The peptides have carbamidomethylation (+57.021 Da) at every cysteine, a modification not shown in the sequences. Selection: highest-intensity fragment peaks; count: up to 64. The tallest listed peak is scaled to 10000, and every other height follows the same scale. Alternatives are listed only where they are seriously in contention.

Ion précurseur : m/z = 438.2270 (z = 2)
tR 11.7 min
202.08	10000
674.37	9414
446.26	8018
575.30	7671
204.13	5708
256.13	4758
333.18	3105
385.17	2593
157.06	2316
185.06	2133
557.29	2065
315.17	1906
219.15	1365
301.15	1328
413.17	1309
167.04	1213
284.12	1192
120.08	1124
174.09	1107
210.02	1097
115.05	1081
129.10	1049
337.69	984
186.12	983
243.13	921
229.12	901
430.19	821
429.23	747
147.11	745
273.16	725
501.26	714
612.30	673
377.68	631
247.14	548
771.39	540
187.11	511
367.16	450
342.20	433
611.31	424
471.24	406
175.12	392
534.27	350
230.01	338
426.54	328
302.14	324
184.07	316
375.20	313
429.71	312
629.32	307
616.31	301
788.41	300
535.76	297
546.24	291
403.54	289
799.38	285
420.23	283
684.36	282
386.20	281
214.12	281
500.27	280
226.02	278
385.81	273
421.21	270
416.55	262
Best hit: SNVEIEGK, probability 0.99
Modified residues: none
Formula: C36H62N10O15
Theoretical neutral mass: 874.4396 Da
Intensity explained: 73%
Backbone bonds with an ion: 7 of 7
Neutral mass: 874.439 Da
Stretches of unproven order: none
Fragment assignments:
202.08	10000 "b2"
674.37	9414 "y6"
446.26	8018 "y4"
575.30	7671 "y5"
204.13	5708 "y2"
256.13	4758 "?"
333.18	3105 "y3"
385.17	2593 "?"
157.06	2316 "?"
185.06	2133 "b2-17"
557.29	2065 "y5-18"
315.17	1906 "y3-18"
219.15	1365 "?"
301.15	1328 "b3"
413.17	1309 "b4-17"
167.04	1213 "?"
284.12	1192 "b3-17"
120.08	1124 "?"
174.09	1107 "a2"
210.02	1097 "?"
115.05	1081 "?"
129.10	1049 "y1-18"
337.69	984 "y6^2"
186.12	983 "y2-18"
243.13	921 "internal-EI"
229.12	901 "internal-VE"
430.19	821 "b4"
429.23	747 "y4-17"
147.11	745 "y1"
273.16	725 "a3"
501.26	714 "?"
612.30	673 "?"
377.68	631 "?"
247.14	548 "?"
771.39	540 "y7-17"
187.11	511 "y2-17"
367.16	450 "?"
342.20	433 "internal-VEI"
611.31	424 "?"
471.24	406 "internal-VEIE"
175.12	392 "?"
534.27	350 "?"
230.01	338 "?"
426.54	328 "?"
302.14	324 "?"
184.07	316 "b2-18"
375.20	313 "?"
429.71	312 "prec-17^2"
629.32	307 "?"
616.31	301 "?"
788.41	300 "y7"
535.76	297 "?"
546.24	291 "?"
403.54	289 "?"
799.38	285 "?"
420.23	283 "?"
684.36	282 "?"
386.20	281 "y7-17^2"
214.12	281 "internal-NV"
500.27	280 "?"
226.02	278 "?"
385.81	273 "?"
421.21	270 "?"
416.55	262 "?"

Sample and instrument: Sample details: material: biological traces on historical clothing; extract: SDS-PAGE single band, trypsin digest. Enzyme used for proteolysis: trypsin. The mass spectrometer used for acquisition was Orbitrap Astral.